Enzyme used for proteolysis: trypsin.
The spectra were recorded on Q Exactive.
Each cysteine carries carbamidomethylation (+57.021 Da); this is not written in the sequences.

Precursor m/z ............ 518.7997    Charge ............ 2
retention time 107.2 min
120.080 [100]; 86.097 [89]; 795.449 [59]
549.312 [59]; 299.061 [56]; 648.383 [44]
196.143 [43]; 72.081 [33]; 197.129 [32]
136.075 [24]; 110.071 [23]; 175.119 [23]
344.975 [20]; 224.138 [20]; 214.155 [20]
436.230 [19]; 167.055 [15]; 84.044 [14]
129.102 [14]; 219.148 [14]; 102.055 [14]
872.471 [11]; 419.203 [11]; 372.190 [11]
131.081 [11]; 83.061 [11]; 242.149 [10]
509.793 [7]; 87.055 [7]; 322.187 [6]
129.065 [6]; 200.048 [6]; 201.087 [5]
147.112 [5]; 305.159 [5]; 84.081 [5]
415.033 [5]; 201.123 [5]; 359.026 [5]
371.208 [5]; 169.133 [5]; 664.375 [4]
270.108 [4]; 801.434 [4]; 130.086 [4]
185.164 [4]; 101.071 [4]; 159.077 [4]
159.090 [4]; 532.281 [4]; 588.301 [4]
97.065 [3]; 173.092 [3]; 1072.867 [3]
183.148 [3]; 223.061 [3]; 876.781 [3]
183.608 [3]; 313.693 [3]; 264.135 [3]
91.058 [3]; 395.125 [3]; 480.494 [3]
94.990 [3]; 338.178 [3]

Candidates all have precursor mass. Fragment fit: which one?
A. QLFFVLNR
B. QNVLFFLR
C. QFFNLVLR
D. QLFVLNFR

D, sequence QLFVLNFR. Per candidate, the matched b and y ions number 4 for A, 1 for B, 1 for C and 7 for D.

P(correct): 0.99
Assignments:
175.119 → y1
322.187 → y2
436.230 → y3
549.312 → y4
648.383 → y5
795.449 → y6
242.149 → b2
305.159 → y2-NH3
419.203 → y3-NH3
532.281 → y4-NH3
224.138 → b2-H2O
371.208 → b3-H2O
372.190 → b3-NH3
101.071 → a1
214.155 → a2
509.793 → p-H2O^2+
72.081 → V immonium
84.044 → Q-NH3 immonium
86.097 → L/I immonium
87.055 → N immonium
120.080 → F immonium